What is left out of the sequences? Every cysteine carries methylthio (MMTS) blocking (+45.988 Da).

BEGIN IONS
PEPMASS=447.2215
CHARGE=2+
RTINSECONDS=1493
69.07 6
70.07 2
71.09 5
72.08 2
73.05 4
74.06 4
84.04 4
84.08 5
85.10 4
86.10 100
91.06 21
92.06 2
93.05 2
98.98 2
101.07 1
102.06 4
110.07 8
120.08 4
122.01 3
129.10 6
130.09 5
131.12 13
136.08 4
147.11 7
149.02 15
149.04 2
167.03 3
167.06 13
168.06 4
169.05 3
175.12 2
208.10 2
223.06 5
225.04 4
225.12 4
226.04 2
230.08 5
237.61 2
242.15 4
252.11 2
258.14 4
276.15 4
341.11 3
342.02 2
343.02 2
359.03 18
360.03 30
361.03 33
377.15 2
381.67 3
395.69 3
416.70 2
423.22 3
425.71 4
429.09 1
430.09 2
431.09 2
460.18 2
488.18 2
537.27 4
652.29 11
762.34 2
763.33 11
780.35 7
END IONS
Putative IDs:
* IQDNFEK - 99%
Mass error: -0.7 ppm
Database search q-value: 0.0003
Taxon: Homo sapiens
Precursor neutral mass: 892.428 Da
Order taken from the database: none
Fragment ions:
- 147.11: y1
- 276.15: y2
- 423.22: y3
- 537.27: y4
- 652.29: y5
- 780.35: y6
- 242.15: b2
- 129.10: y1-18
- 130.09: y1-17
- 258.14: y2-18
- 762.34: y6-18
- 763.33: y6-17
- 381.67: y6-18^2
- 225.12: b2-17
- 377.15: internal-DNF
- 84.04: immonium E-18
- 84.08: immonium K-17
- 86.10: immonium L/I
- 101.07: immonium Q
- 102.06: immonium E
- 120.08: immonium F

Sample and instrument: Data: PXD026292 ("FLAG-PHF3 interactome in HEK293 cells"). Organism: Homo sapiens. The study identifies PHF3 as a reader of the phosphorylated RNA polymerase II C-terminal domain and a regulator of transcription and mRNA stability. This dataset maps the PHF3 interactome: FLAG-tagged PHF3 was transiently expressed in HEK293T cells and immunoprecipitated with anti-FLAG beads, with empty-vector immunoprecipitations as controls, across several independent experiments. Conditions of this sample: strain: HEK293T; material: cells (anti-FLAG immunoprecipitate); treatment: empty vector control; time: 48 h after transfection; extract: glycine eluate, trypsin digest. The proteins were cleaved with trypsin. Which instrument and fragmentation? Q Exactive and HCD.